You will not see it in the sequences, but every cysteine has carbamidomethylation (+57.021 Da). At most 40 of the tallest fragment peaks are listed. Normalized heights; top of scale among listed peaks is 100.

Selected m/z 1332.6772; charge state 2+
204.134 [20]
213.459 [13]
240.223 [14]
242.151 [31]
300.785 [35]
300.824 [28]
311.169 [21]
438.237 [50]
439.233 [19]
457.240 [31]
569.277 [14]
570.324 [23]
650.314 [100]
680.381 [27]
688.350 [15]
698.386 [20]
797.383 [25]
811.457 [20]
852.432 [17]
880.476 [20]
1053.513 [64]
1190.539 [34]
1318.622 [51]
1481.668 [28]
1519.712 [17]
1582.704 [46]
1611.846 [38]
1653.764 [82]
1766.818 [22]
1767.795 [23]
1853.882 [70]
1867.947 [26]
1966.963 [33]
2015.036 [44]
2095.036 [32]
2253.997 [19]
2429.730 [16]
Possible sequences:
#1 LGALSGAGALSLATYGAHGAQFPDAYGK (99%)
Formula: C120H182N32O37; Calculated mass: 2663.3344 Da; Mass error: +2.1 ppm; Explained intensity: 76%; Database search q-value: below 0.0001; Species: Rattus norvegicus; Neutral mass: 2663.340 Da; Residues whose order the peaks leave open: L1-A3, L4-A7, G8-A9, G16-A17, G19-Q21, P23-D24, A25-Y26, G27-K28
Annotated peaks:
204.134 [20] y2+
213.459 [13] ?
240.223 [14] ?
242.151 [31] b3+
300.785 [35] ?
300.824 [28] ?
311.169 [21] ?
438.237 [50] y4+
439.233 [19] ?
457.240 [31] ?
569.277 [14] ?
570.324 [23] b7+
650.314 [100] y6+
680.381 [27] b9-H2O+
688.350 [15] ?
698.386 [20] b9+
797.383 [25] y7+
811.457 [20] b10+
852.432 [17] ?
880.476 [20] b11-H2O+
1053.513 [64] y10+
1190.539 [34] y11+
1318.622 [51] y13+
1481.668 [28] y14+
1519.712 [17] ?
1582.704 [46] y15+
1611.846 [38] b18+
1653.764 [82] y16+
1766.818 [22] y17+
1767.795 [23] ?
1853.882 [70] y18+
1867.947 [26] b21+
1966.963 [33] y19+
2015.036 [44] b22+
2095.036 [32] y21+
2253.997 [19] ?
2429.730 [16] ?

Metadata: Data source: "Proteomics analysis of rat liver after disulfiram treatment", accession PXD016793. Derived from Rattus norvegicus. Conditions of this sample: strain: Sprague-Dawley; material: liver; treatment: none (standard diet alone); dose: 0 mg/kg body weight; medium: standard diet; time: 12 weeks. Proteins were digested with trypsin. These are HCD spectra acquired on Q Exactive.